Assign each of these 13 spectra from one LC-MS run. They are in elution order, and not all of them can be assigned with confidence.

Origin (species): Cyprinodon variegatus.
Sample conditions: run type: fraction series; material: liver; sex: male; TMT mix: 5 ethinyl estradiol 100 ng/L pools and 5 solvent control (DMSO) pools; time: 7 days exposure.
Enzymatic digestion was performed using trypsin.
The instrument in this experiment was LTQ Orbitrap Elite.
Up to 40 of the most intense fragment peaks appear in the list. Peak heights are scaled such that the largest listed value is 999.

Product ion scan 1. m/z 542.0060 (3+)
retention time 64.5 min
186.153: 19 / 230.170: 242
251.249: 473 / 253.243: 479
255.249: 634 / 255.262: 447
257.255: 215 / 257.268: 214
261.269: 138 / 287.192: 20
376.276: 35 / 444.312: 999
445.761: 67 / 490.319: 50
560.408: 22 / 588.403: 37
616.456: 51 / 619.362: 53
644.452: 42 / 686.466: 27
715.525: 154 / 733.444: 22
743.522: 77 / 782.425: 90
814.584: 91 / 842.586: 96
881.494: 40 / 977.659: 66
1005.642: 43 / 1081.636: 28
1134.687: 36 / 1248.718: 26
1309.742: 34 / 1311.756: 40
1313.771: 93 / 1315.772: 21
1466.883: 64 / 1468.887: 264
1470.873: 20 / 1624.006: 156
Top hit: [TMT6plex]-GK[TMT6plex]VVYENK[TMT6plex]
Assignment confidence: 0.90
Ion assignments:
376.276	y1
490.319	y2
619.362	y3
782.425	y4
881.494	y5
287.192	b1
644.452	b2
743.522	b3
842.586	b4
1005.642	b5
1134.687	b6
616.456	a2
715.525	a3
977.659	a5
1624.006	p
230.170	intact tag

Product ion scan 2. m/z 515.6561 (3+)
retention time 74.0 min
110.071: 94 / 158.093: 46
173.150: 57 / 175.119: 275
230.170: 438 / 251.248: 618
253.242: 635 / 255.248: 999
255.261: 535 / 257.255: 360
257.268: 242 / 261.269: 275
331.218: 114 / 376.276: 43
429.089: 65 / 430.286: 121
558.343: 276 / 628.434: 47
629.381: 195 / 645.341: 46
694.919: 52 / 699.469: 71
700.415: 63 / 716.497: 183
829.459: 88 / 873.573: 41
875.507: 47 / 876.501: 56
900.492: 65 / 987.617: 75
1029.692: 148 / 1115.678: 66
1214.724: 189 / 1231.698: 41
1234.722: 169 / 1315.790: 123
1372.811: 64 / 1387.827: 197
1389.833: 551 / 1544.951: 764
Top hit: [TMT6plex]-TVQAAEALK[TMT6plex]R
Assignment confidence: 0.99
Ion assignments:
175.119	y1
716.497	y4
987.617	y7
1115.678	y8
1214.724	y9
331.218	b1
430.286	b2
558.343	b3
629.381	b4
700.415	b5
829.459	b6
900.492	b7
158.093	y1-NH3
628.434	y3-NH3
699.469	y4-NH3
1544.951	p
230.170	intact tag

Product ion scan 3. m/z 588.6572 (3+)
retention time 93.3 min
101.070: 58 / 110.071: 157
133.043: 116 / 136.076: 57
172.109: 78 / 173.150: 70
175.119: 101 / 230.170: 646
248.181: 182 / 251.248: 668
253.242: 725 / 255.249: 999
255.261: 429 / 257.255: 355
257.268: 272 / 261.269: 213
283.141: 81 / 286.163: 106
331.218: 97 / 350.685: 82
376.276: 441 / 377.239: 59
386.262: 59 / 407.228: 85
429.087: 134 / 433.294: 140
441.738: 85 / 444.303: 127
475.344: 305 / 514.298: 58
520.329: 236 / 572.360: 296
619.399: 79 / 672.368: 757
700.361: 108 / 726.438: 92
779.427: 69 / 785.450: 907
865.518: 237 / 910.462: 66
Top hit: [TMT6plex]-TLQPGQMC[Carbamidomethyl]VSGK[TMT6plex]
Assignment confidence: 0.99
Ion assignments:
376.276	y1
433.294	y2
520.329	y3
619.399	y4
779.427	y5
910.462	y6
331.218	b1
444.303	b2
572.360	b3
726.438	b5
101.070	imm(Q)
133.043	imm(C(cam))
230.170	intact tag

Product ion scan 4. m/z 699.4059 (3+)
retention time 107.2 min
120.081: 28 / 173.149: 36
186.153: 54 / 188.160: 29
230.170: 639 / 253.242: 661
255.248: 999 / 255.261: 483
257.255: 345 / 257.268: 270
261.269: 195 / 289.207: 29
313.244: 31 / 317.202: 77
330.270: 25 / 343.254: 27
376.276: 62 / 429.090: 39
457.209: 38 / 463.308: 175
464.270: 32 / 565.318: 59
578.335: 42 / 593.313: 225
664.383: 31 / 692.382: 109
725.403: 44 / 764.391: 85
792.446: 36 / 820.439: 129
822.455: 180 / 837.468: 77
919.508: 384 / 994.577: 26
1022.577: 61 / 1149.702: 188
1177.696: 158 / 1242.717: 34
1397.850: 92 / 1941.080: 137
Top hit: [TMT6plex]-SFEVQK[TMT6plex]PPFDSK[TMT6plex]
Assignment confidence: 0.99
Ion assignments:
376.276	y1
463.308	y2
578.335	y3
725.403	y4
822.455	y5
919.508	y6
317.202	b1
464.270	b2
593.313	b3
692.382	b4
820.439	b5
1177.696	b6
289.207	a1
565.318	a3
664.383	a4
792.446	a5
1149.702	a6
457.209	internal-PPFD
120.081	imm(F)
230.170	intact tag

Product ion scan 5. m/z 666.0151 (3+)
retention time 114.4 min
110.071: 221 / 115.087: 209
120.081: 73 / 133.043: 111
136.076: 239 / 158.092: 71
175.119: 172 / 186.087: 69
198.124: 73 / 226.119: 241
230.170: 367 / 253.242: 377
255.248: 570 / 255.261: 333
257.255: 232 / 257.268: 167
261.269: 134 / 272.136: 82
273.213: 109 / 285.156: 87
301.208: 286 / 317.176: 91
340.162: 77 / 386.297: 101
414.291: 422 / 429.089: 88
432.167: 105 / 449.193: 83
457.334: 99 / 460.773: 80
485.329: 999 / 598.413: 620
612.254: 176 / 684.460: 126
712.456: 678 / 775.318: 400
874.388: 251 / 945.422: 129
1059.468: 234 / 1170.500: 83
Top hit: [TMT6plex]-AIALNPQNAVYYC[Carbamidomethyl]NR
Assignment confidence: 0.99
Ion assignments:
175.119	y1
449.193	y3
612.254	y4
775.318	y5
874.388	y6
945.422	y7
1059.468	y8
301.208	b1
414.291	b2
485.329	b3
598.413	b4
712.456	b5
158.092	y1-NH3
272.136	y2-NH3
432.167	y3-NH3
1170.500	y9-NH3
273.213	a1
386.297	a2
457.334	a3
684.460	a5
186.087	internal-NA
198.124	internal-PQ-CO
226.119	internal-PQ
285.156	internal-NAV
340.162	internal-NPQ
133.043	imm(C(cam))
136.076	imm(Y)
230.170	intact tag

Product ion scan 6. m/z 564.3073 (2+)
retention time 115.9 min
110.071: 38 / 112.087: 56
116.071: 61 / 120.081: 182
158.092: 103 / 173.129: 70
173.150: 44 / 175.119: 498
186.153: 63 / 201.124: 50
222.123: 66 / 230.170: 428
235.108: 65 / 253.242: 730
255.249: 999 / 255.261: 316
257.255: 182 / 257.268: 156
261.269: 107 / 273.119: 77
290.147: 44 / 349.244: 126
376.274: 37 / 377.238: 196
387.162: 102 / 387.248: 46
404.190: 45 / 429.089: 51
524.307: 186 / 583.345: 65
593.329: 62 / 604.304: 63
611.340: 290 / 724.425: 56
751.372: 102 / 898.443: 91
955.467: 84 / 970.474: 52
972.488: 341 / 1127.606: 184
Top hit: [TMT6plex]-FFSLNDR
Assignment confidence: 0.99
Ion assignments:
175.119	y1
290.147	y2
404.190	y3
604.304	y5
751.372	y6
377.238	b1
524.307	b2
611.340	b3
724.425	b4
158.092	y1-NH3
273.119	y2-NH3
387.162	y3-NH3
593.329	b3-H2O
349.244	a1
583.345	a3
1127.606	p
112.087	imm(R-NH3)
120.081	imm(F)
230.170	intact tag

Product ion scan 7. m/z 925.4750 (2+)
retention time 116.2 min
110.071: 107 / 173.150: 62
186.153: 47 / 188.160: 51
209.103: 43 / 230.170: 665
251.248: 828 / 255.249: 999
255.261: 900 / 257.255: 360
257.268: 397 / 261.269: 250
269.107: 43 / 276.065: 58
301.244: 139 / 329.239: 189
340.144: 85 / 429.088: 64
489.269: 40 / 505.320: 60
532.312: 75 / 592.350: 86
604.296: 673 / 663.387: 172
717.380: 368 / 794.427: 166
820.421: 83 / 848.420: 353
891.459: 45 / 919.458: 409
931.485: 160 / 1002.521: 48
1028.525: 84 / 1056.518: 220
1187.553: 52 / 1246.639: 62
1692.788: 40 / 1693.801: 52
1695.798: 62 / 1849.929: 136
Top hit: [TMT6plex]-VC[Carbamidomethyl]DLMAHMASK[TMT6plex]E
Assignment confidence: 0.99
Ion assignments:
505.320	y2
592.350	y3
663.387	y4
794.427	y5
931.485	y6
1002.521	y7
1246.639	y9
329.239	b1
489.269	b2
604.296	b3
717.380	b4
848.420	b5
919.458	b6
1056.518	b7
1187.553	b8
301.244	a1
820.421	a5
891.459	a6
1028.525	a7
1849.929	p
340.144	internal-MAH
110.071	imm(H)
230.170	intact tag

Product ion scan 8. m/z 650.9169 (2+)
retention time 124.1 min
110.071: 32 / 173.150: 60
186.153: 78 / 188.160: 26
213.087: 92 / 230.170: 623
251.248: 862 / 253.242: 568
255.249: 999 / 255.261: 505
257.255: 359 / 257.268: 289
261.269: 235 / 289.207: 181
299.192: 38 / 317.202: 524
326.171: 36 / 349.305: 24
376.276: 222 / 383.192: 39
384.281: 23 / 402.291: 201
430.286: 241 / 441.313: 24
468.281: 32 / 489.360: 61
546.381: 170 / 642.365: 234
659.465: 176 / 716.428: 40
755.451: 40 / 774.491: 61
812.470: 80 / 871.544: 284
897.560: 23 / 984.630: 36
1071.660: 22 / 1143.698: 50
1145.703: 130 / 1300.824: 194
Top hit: [TMT6plex]-SLPDLGLK[TMT6plex]
Assignment confidence: 0.99
Ion assignments:
376.276	y1
489.360	y2
546.381	y3
659.465	y4
774.491	y5
871.544	y6
984.630	y7
317.202	b1
430.286	b2
642.365	b4
755.451	b5
812.470	b6
289.207	a1
402.291	a2
1300.824	p
326.171	internal-LPD
383.192	internal-PDLG
230.170	intact tag

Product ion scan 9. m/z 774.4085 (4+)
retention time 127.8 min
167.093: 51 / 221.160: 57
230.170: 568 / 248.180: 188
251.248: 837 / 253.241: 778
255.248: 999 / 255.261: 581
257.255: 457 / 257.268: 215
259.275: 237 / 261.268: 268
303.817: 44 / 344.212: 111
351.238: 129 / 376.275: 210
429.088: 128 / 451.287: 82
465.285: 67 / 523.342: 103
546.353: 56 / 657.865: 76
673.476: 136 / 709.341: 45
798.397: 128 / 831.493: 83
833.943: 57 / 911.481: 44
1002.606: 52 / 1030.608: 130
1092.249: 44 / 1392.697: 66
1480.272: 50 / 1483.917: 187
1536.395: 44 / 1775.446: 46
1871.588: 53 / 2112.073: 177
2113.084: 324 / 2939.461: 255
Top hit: [TMT6plex]-NK[TMT6plex]PMTPEGVRDQWDAIC[Carbamidomethyl]DFK[TMT6plex]
Assignment confidence: 0.90
Ion assignments:
376.275	y1
523.342	y2
798.397	y4
911.481	y5
344.212	b1
351.238	b2^2
465.285	b4^2
1030.608	b5
2113.084	b14
833.943	b11-NH3^2
673.476	a2
230.170	intact tag

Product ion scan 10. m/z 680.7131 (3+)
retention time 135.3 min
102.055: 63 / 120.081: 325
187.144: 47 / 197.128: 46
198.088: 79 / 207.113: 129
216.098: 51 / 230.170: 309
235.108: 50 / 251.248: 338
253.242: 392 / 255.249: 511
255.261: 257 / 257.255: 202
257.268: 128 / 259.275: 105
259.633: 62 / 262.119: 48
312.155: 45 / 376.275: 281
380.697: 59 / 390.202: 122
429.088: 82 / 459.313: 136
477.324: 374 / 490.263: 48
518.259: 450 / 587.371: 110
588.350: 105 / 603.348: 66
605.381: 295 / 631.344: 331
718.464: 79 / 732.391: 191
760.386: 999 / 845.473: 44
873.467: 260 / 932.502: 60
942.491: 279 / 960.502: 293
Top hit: [TMT6plex]-C[Carbamidomethyl]QLEISFNTLQTK[TMT6plex]
Assignment confidence: 0.99
Ion assignments:
376.275	y1
477.324	y2
605.381	y3
718.464	y4
390.202	b1
518.259	b2
631.344	b3
760.386	b4
873.467	b5
960.502	b6
459.313	y2-H2O
587.371	y3-H2O
588.350	y3-NH3
942.491	b6-H2O
490.263	a2
603.348	a3
732.391	a4
845.473	a5
932.502	a6
198.088	internal-NT-H2O
207.113	internal-SF-CO
216.098	internal-NT
235.108	internal-SF
262.119	internal-FN
102.055	imm(E)
120.081	imm(F)
230.170	intact tag

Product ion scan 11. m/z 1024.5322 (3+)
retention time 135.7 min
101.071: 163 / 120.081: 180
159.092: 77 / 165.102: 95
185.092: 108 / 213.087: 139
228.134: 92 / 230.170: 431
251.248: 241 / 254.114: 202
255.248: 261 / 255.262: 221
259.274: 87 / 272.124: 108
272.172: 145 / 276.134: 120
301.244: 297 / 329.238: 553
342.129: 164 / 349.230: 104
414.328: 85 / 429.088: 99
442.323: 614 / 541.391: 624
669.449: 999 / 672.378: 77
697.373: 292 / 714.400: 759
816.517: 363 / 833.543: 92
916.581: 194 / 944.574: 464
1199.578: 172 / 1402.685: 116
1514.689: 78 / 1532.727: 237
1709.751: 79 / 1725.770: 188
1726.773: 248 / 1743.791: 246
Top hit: [TMT6plex]-VIVQFQPSSIPDEWGTTQDGQTRPR
Assignment confidence: 0.90
Ion assignments:
272.172	y2
714.400	y6
1402.685	y12
1743.791	y15
329.238	b1
442.323	b2
541.391	b3
669.449	b4
816.517	b5
944.574	b6
697.373	y6-NH3
1199.578	y11-NH3
1514.689	y13-NH3
1726.773	y15-NH3
301.244	a1
414.328	a2
916.581	a6
185.092	internal-PS
213.087	internal-PD
228.134	internal-VQ
254.114	internal-PSS-H2O
272.124	internal-PSS
276.134	internal-QF
342.129	internal-PDE
101.071	imm(Q)
120.081	imm(F)
159.092	imm(W)
230.170	intact tag

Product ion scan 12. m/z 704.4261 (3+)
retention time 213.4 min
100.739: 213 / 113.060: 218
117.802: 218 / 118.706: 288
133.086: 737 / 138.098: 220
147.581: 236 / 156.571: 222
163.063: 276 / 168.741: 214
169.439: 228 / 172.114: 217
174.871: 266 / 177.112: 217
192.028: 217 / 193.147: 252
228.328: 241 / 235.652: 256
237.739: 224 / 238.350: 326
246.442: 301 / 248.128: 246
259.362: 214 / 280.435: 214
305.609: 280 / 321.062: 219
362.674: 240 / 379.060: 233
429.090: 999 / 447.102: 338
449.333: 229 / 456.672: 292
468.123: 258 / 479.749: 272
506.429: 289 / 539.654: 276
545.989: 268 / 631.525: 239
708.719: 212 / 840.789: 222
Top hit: no reliable match

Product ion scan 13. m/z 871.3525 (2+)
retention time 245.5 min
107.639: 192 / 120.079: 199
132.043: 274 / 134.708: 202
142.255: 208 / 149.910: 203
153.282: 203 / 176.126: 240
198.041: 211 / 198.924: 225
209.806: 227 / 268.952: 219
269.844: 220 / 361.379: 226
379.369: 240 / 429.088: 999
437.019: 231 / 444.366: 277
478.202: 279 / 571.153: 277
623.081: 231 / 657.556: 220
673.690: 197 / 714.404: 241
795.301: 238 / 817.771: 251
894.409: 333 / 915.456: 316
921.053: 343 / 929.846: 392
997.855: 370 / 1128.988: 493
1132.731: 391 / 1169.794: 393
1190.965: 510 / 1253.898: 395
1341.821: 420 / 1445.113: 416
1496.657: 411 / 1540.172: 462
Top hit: no reliable match